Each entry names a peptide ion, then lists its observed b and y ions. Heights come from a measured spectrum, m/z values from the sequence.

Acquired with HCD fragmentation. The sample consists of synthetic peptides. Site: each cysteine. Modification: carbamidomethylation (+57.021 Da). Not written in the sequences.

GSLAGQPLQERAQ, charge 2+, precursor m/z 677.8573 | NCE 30
ion at 147.076, 170 y1
ion at 218.114, 10 y2
ion at 258.145, 130 b3
ion at 329.182, 110 b4
ion at 374.215, 50 y3
ion at 386.203, 40 b5
ion at 421.230, 100 y7^2
ion at 485.259, 10 y8^2
ion at 503.257, 70 y4
ion at 514.262, 40 b6
ion at 549.289, 10 y10^2
ion at 631.316, 80 y5
ion at 744.400, 40 y6
ion at 841.453, 1000 y7
ion at 852.457, 10 b9
ion at 969.511, 60 y8
ion at 1026.533, 250 y9
ion at 1097.570, 70 y10
ion at 1137.601, 20 b11
ion at 1208.638, 10 b12

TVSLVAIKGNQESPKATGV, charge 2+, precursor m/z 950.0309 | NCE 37
ion at 118.086, 10 y1
ion at 175.108, 60 y2
ion at 201.123, 1000 b2
ion at 276.155, 40 y3
ion at 288.155, 710 b3
ion at 347.193, 20 y4
ion at 401.239, 270 b4
ion at 475.287, 100 y5
ion at 500.308, 100 b5
ion at 571.345, 100 b6
ion at 572.340, 510 y6
ion at 608.320, 30 y12^2
ion at 659.372, 140 y7
ion at 684.429, 20 b7
ion at 788.415, 40 y8
ion at 916.473, 20 y9
ion at 1030.516, 30 y10
ion at 1087.538, 150 y11
ion at 1215.633, 180 y12
ion at 1327.722, 20 b13
ion at 1328.717, 100 y13
ion at 1399.754, 140 y14
ion at 1498.822, 40 y15
ion at 1698.938, 20 y17

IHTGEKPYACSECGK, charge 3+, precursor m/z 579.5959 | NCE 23
ion at 251.150, 340 b2
ion at 352.198, 40 b3
ion at 364.165, 10 y3
ion at 463.740, 10 b8^2
ion at 536.215, 110 y9^2
ion at 538.262, 10 b5
ion at 579.274, 180 b10^2
ion at 600.263, 20 y10^2
ion at 666.357, 10 b6
ion at 687.311, 20 b12^2
ion at 693.295, 130 y12^2
ion at 740.270, 30 y6
ion at 743.819, 1000 y13^2
ion at 811.307, 30 y7
ion at 812.348, 30 y14^2
ion at 1071.423, 40 y9